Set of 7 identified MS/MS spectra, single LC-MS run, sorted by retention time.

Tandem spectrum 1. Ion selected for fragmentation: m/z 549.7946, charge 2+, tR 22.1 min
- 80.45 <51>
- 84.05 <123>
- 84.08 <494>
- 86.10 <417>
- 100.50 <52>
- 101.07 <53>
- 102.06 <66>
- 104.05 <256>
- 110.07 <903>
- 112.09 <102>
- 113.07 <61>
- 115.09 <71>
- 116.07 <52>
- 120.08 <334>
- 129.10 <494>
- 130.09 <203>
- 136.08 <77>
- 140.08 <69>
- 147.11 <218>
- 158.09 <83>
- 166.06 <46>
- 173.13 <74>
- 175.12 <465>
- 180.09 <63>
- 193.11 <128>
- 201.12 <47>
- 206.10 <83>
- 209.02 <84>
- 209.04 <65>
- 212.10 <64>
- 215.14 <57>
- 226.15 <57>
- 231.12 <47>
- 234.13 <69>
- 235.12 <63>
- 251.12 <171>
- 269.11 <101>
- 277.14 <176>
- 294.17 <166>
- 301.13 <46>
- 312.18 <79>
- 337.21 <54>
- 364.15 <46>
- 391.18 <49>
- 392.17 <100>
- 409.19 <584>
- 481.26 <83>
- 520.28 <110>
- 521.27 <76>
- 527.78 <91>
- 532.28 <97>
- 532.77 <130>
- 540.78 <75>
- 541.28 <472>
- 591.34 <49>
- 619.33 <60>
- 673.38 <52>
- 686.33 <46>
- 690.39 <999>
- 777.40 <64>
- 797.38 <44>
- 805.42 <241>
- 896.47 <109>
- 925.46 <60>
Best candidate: HRDPITGFR (confidence 99%)
Error: +1.5 ppm
Neutral mass: 1097.575 Da
Explained peaks:
y6: 690.39
H immonium: 110.07
b3: 409.19
prec-NH3++: 541.28
y1: 175.12
L/I immonium: 86.10
F immonium: 120.08
y7: 805.42
b2-NH3: 277.14
b2: 294.17
R-NH3 immonium: 112.09
b3-NH3: 392.17
y1-NH3: 158.09
y8++: 481.26
prec-H2O++: 540.78
b7: 777.40
b5: 619.33
internal IT: 215.14
a5: 591.34
b3-H2O: 391.18

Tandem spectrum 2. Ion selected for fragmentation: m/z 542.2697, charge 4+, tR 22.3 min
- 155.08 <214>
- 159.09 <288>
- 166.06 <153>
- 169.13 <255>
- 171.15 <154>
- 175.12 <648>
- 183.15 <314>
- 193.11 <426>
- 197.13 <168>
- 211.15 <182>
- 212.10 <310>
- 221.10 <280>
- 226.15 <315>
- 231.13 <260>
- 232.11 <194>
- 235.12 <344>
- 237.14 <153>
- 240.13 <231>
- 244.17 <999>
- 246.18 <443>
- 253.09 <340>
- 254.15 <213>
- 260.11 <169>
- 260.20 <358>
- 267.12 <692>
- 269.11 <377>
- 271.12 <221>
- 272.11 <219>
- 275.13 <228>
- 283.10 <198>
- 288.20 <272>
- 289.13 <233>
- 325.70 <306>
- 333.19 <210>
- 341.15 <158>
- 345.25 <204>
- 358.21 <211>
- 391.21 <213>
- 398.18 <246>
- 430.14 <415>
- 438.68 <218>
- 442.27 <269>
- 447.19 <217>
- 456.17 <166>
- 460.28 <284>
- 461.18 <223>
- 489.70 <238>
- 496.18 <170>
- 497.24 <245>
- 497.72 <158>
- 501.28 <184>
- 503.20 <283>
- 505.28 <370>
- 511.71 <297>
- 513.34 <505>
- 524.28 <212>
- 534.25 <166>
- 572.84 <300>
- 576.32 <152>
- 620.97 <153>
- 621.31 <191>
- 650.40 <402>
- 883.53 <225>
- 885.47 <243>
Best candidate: C(cam)KHDENHTPLFHHGPVLK (confidence 90%)
Error: -4.2 ppm
Neutral mass: 2165.050 Da
Explained peaks:
y5: 513.34
y6: 650.40
y2: 260.20
y6++: 325.70
y10++: 572.84
b8++: 511.71
b8-NH3++: 503.20
b2: 289.13
b7++: 461.18
b2-H2O: 271.12
b2-NH3: 272.11

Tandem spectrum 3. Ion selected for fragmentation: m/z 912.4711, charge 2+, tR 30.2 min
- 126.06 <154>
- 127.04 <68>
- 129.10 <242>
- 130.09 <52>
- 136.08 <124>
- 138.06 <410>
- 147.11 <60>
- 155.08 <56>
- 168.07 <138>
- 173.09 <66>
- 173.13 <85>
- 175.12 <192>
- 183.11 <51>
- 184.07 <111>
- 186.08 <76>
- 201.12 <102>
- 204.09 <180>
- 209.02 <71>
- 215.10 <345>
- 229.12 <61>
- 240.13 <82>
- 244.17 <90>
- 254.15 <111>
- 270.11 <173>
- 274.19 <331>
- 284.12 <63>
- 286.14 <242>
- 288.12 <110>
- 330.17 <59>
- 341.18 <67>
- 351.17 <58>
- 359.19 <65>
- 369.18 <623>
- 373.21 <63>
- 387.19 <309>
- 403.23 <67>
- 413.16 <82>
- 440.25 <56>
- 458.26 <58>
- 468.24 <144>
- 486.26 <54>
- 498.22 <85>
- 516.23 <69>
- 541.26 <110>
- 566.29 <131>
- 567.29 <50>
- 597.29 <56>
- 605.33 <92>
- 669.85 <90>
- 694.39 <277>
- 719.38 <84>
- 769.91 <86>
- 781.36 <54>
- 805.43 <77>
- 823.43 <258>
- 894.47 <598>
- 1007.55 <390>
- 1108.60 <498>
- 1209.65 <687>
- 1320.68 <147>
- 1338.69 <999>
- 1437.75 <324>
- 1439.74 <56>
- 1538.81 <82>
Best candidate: VDATVETTLAEKYEVR (confidence 99%)
Error: -2.0 ppm
Neutral mass: 1822.928 Da
Explained peaks:
y11: 1338.69
y10: 1209.65
b4-H2O: 369.18
y7: 894.47
y9: 1108.60
y8: 1007.55
b2: 215.10
y2: 274.19
y12: 1437.75
b4: 387.19
y5: 694.39
y6: 823.43
b3: 286.14
y1: 175.12
internal DAT-H2O: 270.11
y11-H2O: 1320.68
b5-H2O: 468.24
y4: 566.29
Y immonium: 136.08
internal DAT: 288.12
internal TV: 201.12
y10++: 605.33
y11++: 669.85
y13++: 769.91
internal TV-CO: 173.13
y12++: 719.38
y13: 1538.81
y14++: 805.43
y3: 403.23
internal AT: 173.09
a4: 359.19
internal VE: 229.12
internal TVE: 330.17
a5: 458.26
b6-H2O: 597.29
internal AT-H2O: 155.08
b5: 486.26
internal TV-H2O: 183.11

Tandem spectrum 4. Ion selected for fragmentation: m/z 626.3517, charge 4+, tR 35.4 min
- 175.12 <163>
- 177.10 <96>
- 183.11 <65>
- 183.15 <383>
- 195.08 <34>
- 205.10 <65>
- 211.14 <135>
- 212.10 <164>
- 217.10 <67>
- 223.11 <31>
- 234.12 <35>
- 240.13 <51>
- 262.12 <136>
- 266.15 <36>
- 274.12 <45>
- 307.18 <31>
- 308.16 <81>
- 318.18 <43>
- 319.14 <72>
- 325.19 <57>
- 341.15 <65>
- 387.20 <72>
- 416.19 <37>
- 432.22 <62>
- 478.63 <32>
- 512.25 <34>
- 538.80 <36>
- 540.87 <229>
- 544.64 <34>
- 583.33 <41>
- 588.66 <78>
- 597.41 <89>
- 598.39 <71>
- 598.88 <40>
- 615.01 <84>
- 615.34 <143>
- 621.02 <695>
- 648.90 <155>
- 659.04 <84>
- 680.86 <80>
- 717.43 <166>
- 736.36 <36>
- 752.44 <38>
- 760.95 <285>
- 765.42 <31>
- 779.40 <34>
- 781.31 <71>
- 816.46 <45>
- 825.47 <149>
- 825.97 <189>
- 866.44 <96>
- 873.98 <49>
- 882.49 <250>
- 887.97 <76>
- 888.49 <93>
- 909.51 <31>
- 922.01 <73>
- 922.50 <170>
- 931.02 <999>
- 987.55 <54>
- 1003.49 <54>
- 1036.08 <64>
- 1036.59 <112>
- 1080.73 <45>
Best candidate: LGFNPLPNESHTDTLLRPIVLR (confidence 99%)
Error: +0.9 ppm
Neutral mass: 2501.378 Da
Explained peaks:
y16++: 931.02
y16+++: 621.02
internal PL-CO: 183.15
y13++: 760.95
y15++: 882.49
y9++: 540.87
y14++ isotope: 825.97
y16-NH3++: 922.50
y12++: 717.43
internal NP: 212.10
y1: 175.12
y11++: 648.90
y14++: 825.47
internal FN: 262.12
internal PL: 211.14
y18++ isotope: 1036.59
b16-H2O++: 866.44
internal GF-CO: 177.10
y5: 597.41
y15+++: 588.66
y16-H2O++: 922.01
internal GFN: 319.14
internal PNE: 341.15
internal GF: 205.10
y18++: 1036.08
b4: 432.22
internal NPL: 325.19
y15-NH3++: 873.98
y9: 1080.73
y14-H2O++: 816.46
b3: 318.18
y13-NH3++: 752.44
internal GFNP: 416.19
internal FN-CO: 234.12
b5-NH3: 512.25
y12+++: 478.63

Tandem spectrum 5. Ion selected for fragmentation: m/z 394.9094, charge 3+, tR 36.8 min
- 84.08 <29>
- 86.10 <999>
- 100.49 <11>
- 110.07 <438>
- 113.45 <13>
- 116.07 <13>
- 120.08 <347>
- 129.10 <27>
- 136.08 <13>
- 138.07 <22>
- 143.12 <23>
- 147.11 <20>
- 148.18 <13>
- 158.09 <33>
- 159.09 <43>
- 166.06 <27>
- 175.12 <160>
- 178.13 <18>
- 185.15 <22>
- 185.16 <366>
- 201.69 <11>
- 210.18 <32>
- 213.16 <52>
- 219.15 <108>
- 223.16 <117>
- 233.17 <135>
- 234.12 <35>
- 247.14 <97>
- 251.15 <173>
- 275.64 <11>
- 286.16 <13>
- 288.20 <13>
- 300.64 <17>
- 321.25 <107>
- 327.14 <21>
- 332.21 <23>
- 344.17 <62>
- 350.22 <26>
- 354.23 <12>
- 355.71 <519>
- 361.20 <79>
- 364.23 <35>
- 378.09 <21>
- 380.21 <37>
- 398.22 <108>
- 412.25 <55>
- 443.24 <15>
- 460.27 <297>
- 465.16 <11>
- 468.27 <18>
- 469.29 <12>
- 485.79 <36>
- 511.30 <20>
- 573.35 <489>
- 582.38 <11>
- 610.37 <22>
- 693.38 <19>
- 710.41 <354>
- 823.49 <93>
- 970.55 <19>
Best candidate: LVFLHLVWR (confidence 99%)
Error: -0.8 ppm
Neutral mass: 1181.706 Da
Explained peaks:
L/I immonium: 86.10
y5++: 355.71
y4: 573.35
H immonium: 110.07
a2: 185.16
y5: 710.41
F immonium: 120.08
y3: 460.27
internal LH: 251.15
y1: 175.12
internal LH-CO: 223.16
internal FLH: 398.22
internal VF-CO: 219.15
internal VF: 247.14
y6: 823.49
y2: 361.20
y2-NH3: 344.17
y6++: 412.25
b2: 213.16
W immonium: 159.09
y7++: 485.79
internal LHL: 364.23
y1-NH3: 158.09
internal HLV: 350.22
b5: 610.37
internal FLHL: 511.30
y5-NH3: 693.38
y7: 970.55
y3-NH3: 443.24
internal VW: 286.16
a5: 582.38

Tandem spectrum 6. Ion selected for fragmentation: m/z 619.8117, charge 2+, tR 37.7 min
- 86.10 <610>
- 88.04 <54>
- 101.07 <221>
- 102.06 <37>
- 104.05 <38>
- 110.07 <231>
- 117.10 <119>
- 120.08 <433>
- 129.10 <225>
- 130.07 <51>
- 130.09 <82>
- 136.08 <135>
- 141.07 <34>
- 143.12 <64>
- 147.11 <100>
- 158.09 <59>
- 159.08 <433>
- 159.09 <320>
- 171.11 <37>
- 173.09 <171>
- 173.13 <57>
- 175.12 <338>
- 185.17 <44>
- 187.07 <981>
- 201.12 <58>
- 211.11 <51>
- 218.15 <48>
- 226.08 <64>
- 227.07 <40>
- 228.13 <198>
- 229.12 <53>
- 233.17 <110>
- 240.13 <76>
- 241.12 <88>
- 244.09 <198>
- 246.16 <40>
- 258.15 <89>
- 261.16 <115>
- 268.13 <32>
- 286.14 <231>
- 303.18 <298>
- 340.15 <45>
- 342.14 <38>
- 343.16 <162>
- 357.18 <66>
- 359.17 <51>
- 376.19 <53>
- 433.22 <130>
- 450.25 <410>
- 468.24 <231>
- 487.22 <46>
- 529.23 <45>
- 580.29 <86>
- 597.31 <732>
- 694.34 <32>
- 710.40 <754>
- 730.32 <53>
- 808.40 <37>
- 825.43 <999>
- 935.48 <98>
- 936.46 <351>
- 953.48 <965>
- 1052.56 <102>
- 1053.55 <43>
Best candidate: DAVQDIFFGAR (confidence 99%)
Error: -0.2 ppm
Neutral mass: 1237.609 Da
Explained peaks:
y7: 825.43
b2: 187.07
y8: 953.48
y6: 710.40
y5: 597.31
L/I immonium: 86.10
a2: 159.08
F immonium: 120.08
y4: 450.25
y1: 175.12
y3: 303.18
b3: 286.14
y8-H2O++: 468.24
Q immonium: 101.07
internal VQ: 228.13
internal QD: 244.09
internal VQD: 343.16
y4-NH3: 433.22
internal IF: 261.16
internal IF-CO: 233.17
y9: 1052.56
y8-H2O: 935.48
a3: 258.15
y5-NH3: 580.29
internal QDI: 357.18
internal AV-CO: 143.12
y1-NH3: 158.09
internal DI-CO: 201.12
a1: 88.04
internal DI: 229.12
internal DIF: 376.19
b5: 529.23
y2: 246.16
internal AV: 171.11
y7-NH3: 808.40
b3-H2O: 268.13

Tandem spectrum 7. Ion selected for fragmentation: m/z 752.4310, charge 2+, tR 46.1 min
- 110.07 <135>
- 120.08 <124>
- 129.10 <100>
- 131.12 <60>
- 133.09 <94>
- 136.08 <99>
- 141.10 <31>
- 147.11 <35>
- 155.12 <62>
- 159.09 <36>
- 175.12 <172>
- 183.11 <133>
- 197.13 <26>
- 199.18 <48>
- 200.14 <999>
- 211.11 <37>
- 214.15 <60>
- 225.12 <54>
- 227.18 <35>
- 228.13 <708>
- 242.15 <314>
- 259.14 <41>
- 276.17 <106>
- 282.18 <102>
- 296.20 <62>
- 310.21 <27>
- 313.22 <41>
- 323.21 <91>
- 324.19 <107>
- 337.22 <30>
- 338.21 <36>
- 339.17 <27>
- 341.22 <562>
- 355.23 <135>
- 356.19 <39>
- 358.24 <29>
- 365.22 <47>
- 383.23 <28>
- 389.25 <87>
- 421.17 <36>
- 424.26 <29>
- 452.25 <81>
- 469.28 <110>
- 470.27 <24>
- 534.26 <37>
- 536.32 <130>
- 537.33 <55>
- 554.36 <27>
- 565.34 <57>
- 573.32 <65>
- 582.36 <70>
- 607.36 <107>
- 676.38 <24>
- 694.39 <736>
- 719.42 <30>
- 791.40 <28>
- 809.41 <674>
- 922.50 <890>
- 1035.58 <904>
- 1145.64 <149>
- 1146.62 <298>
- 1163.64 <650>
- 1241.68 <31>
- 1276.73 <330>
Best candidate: NLLQLLDSAFITR (confidence 99%)
Error: +1.2 ppm
Neutral mass: 1502.847 Da
Explained peaks:
a2: 200.14
y9: 1035.58
y8: 922.50
y6: 694.39
b2: 228.13
y7: 809.41
y10: 1163.64
b3: 341.22
y11: 1276.73
internal LQ: 242.15
y10-NH3: 1146.62
y1: 175.12
y10-H2O: 1145.64
internal LLQ: 355.23
y4: 536.32
F immonium: 120.08
b4: 469.28
y5: 607.36
b3-NH3: 324.19
y2: 276.17
b3-H2O: 323.21
y3: 389.25
b4-NH3: 452.25
b5: 582.36
y10-H2O++: 573.32
internal LQ-CO: 214.15
b5-NH3: 565.34
internal LL-CO: 199.18
a3: 313.22
y2-NH3: 259.14
b2-NH3: 211.11
internal DSAF: 421.17
internal LL: 227.18
y7-H2O: 791.40
a5: 554.36
y6-H2O: 676.38

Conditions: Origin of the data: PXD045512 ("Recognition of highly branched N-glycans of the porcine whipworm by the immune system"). Derived from Trichuris suis. The protein sample was treated with trypsin for digestion. MS/MS acquired on Q Exactive.